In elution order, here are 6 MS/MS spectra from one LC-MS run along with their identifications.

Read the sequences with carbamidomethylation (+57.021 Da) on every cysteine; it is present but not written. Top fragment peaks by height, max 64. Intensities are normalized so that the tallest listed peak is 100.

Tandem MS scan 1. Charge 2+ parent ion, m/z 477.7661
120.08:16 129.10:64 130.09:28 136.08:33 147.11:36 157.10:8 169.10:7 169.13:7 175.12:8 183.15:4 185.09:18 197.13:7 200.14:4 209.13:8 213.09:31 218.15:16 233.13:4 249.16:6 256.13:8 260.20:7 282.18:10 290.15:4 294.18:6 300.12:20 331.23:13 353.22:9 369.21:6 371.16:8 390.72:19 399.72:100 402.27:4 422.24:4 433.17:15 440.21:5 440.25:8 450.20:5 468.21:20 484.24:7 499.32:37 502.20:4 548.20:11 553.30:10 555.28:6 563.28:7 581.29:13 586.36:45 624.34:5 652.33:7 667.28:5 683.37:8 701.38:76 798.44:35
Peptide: [Carbamyl]-LPDSPALAK
Probability correct: 99%
Modified residues: carbamylation on the N-terminus
Molecular formula: C42H71N11O14
Monoisotopic mass: 953.5182 Da
Mass error: -0.6 ppm
Species: Homo sapiens
Precursor neutral mass: 953.518 Da
Peaks accounted for: 399.72 is y8++; 701.38 is y7; 129.10 is a1; 586.36 is y6; 499.32 is y5; 147.11 is y1; 798.44 is y8; 213.09 is int PD; 130.09 is y1-NH3; 300.12 is int PDS; 468.21 is int PDSPA; 390.72 is y8-H2O++; 185.09 is int SP; 218.15 is y2; 581.29 is int PDSPAL; 331.23 is y3; 282.18 is int PAL; 353.22 is int PALA; 371.16 is int DSPA; 157.10 is b1; 683.37 is y7-H2O; 256.13 is int SPA; 169.10 is int PA; 369.21 is int SPAL; 200.14 is y2-H2O; 402.27 is y4

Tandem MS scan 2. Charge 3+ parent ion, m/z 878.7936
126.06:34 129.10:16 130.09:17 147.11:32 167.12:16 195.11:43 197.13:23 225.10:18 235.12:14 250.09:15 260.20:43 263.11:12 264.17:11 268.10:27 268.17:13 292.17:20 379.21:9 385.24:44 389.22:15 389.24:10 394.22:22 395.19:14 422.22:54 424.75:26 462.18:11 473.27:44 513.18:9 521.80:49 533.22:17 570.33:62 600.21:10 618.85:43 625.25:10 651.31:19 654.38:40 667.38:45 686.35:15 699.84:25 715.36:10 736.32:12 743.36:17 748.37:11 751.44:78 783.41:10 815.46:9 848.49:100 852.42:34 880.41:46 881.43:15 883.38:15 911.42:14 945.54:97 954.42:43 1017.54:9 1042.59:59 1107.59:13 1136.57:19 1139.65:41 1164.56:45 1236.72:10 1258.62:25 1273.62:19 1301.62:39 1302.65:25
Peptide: [Carbamyl]-GALHPGCFAPLHPPPPPPPPPAELK
Probability correct: 99%
Modified residues: carbamylation on the N-terminus
Molecular formula: C124H184N32O30S
Monoisotopic mass: 2633.3577 Da
Mass error: +0.5 ppm
Species: Homo sapiens
Precursor neutral mass: 2633.359 Da
Peaks accounted for: 848.49 is y8; 945.54 is y9; 751.44 is y7; 570.33 is y11++; 1042.59 is y10; 422.22 is b4; 521.80 is y10++; 667.38 is y13++; 1164.56 is b11; 473.27 is y9++; 260.20 is y2; 195.11 is int PP; 618.85 is y12++; 954.42 is b9; 1139.65 is y11; 654.38 is y6; 1301.62 is b12; 147.11 is y1; 424.75 is y8++; 699.84 is b13++; 394.22 is a4; 292.17 is int PPP; 1273.62 is a12; 651.31 is b12++; 1136.57 is a11; 130.09 is y1-NH3; 533.22 is int PGCFA; 129.10 is y1-H2O; 167.12 is int PP-CO; 389.22 is int PPPP; 883.38 is b8; 395.19 is int PPAE; 235.12 is int HP; 736.32 is b7; 462.18 is int PGCF; 748.37 is b14++; 389.24 is y3

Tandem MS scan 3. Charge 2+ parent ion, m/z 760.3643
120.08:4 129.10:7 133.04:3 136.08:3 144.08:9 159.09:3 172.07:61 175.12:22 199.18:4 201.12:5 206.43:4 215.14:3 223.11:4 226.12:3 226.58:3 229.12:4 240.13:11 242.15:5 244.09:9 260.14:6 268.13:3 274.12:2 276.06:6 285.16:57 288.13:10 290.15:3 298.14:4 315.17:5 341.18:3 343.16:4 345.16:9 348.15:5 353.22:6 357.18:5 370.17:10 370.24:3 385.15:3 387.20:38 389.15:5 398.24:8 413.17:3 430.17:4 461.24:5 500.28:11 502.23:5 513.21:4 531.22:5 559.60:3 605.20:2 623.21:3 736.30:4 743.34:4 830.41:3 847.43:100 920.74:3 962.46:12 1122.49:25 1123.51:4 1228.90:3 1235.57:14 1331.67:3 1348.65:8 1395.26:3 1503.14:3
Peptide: [Carbamyl]-QLICDPSYIPDR
Probability correct: 99%
Modified residues: carbamylation on the N-terminus
Molecular formula: C65H102N18O22S
Monoisotopic mass: 1518.7137 Da
Mass error: +0.2 ppm
Species: Homo sapiens
Precursor neutral mass: 1518.714 Da
Peaks accounted for: 847.43 is y7; 172.07 is b1; 285.16 is b2; 387.20 is y3; 1122.49 is y9; 175.12 is y1; 1235.57 is y10; 962.46 is y8; 500.28 is y4; 370.17 is y3-NH3; 144.08 is a1; 1348.65 is y11; 398.24 is b3; 276.06 is int CD; 348.15 is int PSY; 502.23 is int LICD; 461.24 is int PSYI; 389.15 is int ICD; 136.08 is Imm-Y; 370.24 is a3; 133.04 is Imm-C(cam); 268.13 is b2-NH3; 830.41 is y7-NH3; 290.15 is y2; 274.12 is int IC

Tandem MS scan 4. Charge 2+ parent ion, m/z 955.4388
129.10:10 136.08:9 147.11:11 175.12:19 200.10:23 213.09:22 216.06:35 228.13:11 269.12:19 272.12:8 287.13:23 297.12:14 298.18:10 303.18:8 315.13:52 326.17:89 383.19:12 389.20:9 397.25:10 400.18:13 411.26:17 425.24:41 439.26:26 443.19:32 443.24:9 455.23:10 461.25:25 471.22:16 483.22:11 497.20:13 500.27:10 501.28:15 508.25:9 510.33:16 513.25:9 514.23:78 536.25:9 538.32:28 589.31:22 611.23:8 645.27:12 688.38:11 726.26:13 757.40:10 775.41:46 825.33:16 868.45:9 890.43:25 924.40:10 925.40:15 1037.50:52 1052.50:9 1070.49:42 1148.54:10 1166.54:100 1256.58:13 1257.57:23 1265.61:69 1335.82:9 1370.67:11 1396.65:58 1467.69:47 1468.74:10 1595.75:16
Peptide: [Carbamyl]-N[Deamidated]GVQAMVEFDSVQSAQR
Probability correct: 99%
Modified residues: carbamylation on the N-terminus and deamidation on N1
Molecular formula: C78H124N24O30S
Monoisotopic mass: 1908.8636 Da
Mass error: -0.3 ppm
Species: Homo sapiens
Precursor neutral mass: 1908.863 Da
Peaks accounted for: 1166.54 is y10; 514.23 is b5; 1265.61 is y11; 1396.65 is y12; 315.13 is b3; 1037.50 is y9; 1467.69 is y13; 775.41 is y7; 216.06 is b2; 443.19 is b4; 890.43 is y8; 461.25 is y4; 200.10 is int QA; 287.13 is a3; 589.31 is y5; 175.12 is y1; 1595.75 is y14; 297.12 is b3-H2O; 497.20 is b5-NH3; 645.27 is b6; 688.38 is y6; 228.13 is int VQ; 1148.54 is y10-H2O; 443.24 is y4-H2O; 303.18 is y2

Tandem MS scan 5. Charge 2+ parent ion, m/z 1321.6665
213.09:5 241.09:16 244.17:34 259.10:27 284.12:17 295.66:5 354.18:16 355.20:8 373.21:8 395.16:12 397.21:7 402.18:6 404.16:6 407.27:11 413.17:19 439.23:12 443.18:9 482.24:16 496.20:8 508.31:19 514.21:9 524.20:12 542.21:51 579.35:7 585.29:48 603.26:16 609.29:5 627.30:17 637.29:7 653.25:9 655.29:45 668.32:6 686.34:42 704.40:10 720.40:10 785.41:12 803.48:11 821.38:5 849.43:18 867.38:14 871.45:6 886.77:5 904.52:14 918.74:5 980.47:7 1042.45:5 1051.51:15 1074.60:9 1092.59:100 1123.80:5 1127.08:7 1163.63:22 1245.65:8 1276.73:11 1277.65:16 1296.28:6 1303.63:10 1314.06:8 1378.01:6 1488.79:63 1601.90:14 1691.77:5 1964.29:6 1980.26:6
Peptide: [Carbamyl]-GTGLQPGEEELPDIAPPLVTPDEPK
Probability correct: 90%
Modified residues: carbamylation on the N-terminus
Molecular formula: C116H184N28O42
Monoisotopic mass: 2641.3123 Da
Mass error: +2.3 ppm
Species: Homo sapiens
Precursor neutral mass: 2641.318 Da
Peaks accounted for: 1092.59 is y10; 1488.79 is y14; 542.21 is int PGEEE; 585.29 is y5; 655.29 is int PGEEEL; 686.34 is y6; 244.17 is y2; 259.10 is b3; 1163.63 is y11; 413.17 is int PGEE; 508.31 is int PPLVT; 284.12 is int PGE; 241.09 is b3-H2O; 354.18 is b4-H2O; 482.24 is b5-H2O; 1601.90 is y15; 785.41 is y7; 1276.73 is y12; 407.27 is int PPLV; 1074.60 is y10-H2O; 443.18 is int TPDE; 355.20 is y3-H2O; 373.21 is y3; 397.21 is int PDIA; 1127.08 is y21-H2O++; 637.29 is b7-NH3; 668.32 is y6-H2O; 213.09 is int PD

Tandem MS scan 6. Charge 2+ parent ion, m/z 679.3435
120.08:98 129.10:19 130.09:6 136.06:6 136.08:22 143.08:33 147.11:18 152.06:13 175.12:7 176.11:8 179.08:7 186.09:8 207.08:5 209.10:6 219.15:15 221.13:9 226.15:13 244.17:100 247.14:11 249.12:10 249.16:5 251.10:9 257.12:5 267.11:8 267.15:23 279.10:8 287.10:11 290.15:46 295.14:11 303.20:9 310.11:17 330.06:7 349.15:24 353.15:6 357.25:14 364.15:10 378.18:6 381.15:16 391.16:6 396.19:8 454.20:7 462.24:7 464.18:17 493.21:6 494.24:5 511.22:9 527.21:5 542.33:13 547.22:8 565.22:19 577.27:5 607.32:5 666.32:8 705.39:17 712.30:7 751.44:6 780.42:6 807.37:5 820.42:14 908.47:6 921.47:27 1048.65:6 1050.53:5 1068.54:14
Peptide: [Carbamyl]-VFFTDYGQIPK
Probability correct: 99%
Modified residues: carbamylation on the N-terminus
Molecular formula: C65H92N14O18
Monoisotopic mass: 1356.6714 Da
Mass error: +0.8 ppm
Species: Homo sapiens
Precursor neutral mass: 1356.672 Da
Peaks accounted for: 244.17 is y2; 120.08 is Imm-F; 290.15 is b2; 143.08 is b1; 921.47 is y8; 349.15 is int YGQ; 267.15 is int FF-CO; 136.08 is Imm-Y; 129.10 is y1-H2O; 147.11 is y1; 464.18 is int DYGQ; 705.39 is y6; 357.25 is y3; 820.42 is y7; 1068.54 is y9; 226.15 is y2-H2O; 542.33 is y5; 295.14 is int FF; 249.12 is int FT; 364.15 is int FTD; 221.13 is int FT-CO; 511.22 is int FFTD; 251.10 is int DY-CO; 279.10 is int DY; 396.19 is int FFT; 186.09 is int GQ; 462.24 is int YGQI; 130.09 is y1-NH3; 378.18 is int FFT-H2O; 527.21 is int FTDY; 1050.53 is y9-H2O

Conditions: Species of origin: Homo sapiens. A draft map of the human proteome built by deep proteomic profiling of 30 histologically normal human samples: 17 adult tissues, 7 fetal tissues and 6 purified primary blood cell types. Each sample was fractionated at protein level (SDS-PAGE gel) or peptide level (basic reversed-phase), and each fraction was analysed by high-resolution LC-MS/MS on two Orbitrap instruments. Peptides were generated by digestion with trypsin. Ion dissociation was performed by HCD.